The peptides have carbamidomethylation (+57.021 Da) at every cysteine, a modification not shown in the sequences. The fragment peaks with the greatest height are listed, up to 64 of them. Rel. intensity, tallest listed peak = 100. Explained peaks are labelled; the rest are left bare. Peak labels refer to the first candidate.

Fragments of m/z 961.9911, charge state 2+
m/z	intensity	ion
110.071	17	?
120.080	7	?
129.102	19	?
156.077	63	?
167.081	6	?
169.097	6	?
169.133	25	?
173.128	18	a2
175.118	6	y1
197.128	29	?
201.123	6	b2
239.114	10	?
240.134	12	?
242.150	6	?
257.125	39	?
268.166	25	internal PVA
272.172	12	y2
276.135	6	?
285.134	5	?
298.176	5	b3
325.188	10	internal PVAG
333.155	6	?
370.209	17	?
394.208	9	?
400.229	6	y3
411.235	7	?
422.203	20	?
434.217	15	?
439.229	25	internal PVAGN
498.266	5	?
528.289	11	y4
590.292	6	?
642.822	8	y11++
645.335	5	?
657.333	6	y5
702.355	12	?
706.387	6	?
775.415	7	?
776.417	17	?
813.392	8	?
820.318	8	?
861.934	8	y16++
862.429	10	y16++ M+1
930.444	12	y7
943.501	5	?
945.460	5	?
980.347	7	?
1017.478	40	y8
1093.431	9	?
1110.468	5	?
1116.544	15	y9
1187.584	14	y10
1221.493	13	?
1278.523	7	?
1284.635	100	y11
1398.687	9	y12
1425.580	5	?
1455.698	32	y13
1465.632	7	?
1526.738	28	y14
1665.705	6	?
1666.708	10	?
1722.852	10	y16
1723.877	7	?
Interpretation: TVPVAGNPAVSCLEQQPR
How sure: very strong, 99%
Modified residues: only the fixed ones | Theoretical neutral mass: 1921.9680 Da | Error: -0.2 ppm | Intensity explained: 46% | Taxon: Homo sapiens

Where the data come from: Organism: Homo sapiens. Conditions of this sample: clinical group: histologically normal; time: adult; material: frontal cortex; extract: basic reversed-phase peptide fractionation; method: basic reversed-phase fractionation, LTQ Orbitrap Elite; fraction: 04. Acquired with HCD fragmentation.